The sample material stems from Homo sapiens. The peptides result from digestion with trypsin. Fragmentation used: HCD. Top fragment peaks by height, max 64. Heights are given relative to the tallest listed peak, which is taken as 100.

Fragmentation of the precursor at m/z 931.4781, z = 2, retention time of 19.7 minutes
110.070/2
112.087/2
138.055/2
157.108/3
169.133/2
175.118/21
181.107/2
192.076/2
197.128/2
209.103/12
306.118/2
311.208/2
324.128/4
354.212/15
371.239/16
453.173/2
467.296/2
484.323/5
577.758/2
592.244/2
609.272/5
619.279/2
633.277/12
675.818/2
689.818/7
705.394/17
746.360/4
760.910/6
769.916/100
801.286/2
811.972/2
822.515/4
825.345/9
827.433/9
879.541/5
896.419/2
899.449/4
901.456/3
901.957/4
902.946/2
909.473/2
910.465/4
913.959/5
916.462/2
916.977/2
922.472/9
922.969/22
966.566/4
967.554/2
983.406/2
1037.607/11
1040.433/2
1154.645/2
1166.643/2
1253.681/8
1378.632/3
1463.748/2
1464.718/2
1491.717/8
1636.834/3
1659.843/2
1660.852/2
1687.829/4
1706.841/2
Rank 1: AHDERSEASGPQLLPVR
Certainty: firm
Alternatives: -
Mods: none
Elemental formula: C78H128N26O27
Calculated monoisotopic mass: 1860.9442 Da
Mass error: -1.4 ppm
Matched intensity: 87%
Species: Homo sapiens
Measured neutral mass: 1860.942 Da
Order not fixed by the main ion series: A1-H2, P11-Q12, P15-V16
Matched peaks:
110.070	immonium H
112.087	immonium R-NH3
157.108	y1-H2O
169.133	internal PV-CO
175.118	y1
181.107	a2
197.128	internal PV
209.103	b2
306.118	b3-H2O
324.128	b3
354.212	y3-NH3
371.239	y3
453.173	b4
467.296	y4-NH3
484.323	y4
592.244	b5-NH3
609.272	b5
633.277	b12++
689.818	b13++
705.394	y13++
746.360	b14++
760.910	y14-H2O++
769.916	y14++
822.515	y7
825.345	b7
827.433	y15++
879.541	y8
922.472	p-H2O++
922.969	p-NH3++
966.566	y9
983.406	b9
1037.607	y10
1040.433	b10
1166.643	y11
1253.681	y12
1378.632	b13
1491.717	b14
1636.834	y15-NH3
1659.843	a16
1660.852	a16 isotope
1687.829	b16